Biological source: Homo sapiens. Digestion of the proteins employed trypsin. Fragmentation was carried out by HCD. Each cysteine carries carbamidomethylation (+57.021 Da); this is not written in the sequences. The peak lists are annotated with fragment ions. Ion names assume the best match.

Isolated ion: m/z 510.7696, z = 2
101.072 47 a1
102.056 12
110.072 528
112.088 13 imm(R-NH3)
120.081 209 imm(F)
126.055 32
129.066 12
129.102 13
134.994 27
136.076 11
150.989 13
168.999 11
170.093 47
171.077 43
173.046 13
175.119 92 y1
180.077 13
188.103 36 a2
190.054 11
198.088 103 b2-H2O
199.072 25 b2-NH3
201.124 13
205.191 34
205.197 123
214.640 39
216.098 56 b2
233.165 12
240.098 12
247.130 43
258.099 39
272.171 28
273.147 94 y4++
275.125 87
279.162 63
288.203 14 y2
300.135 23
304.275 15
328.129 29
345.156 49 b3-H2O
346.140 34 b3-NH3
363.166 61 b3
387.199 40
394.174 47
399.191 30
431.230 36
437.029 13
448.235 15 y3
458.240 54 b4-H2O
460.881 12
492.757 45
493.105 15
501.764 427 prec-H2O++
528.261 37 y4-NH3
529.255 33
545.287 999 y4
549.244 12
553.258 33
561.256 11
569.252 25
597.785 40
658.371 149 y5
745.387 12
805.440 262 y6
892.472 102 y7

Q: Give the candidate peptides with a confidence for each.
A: QSFLPCLR
Match confidence: 0.99
Alternative assignments: none

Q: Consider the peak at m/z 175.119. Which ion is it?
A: Assignment for m/z 175.119: y1, i.e. the last residue (R), charge 1+.

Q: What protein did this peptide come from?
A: Kinesin-like protein KIF18B (KIF18B, Q86Y91), residues 652 to 659.

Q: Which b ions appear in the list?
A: b2 and b3.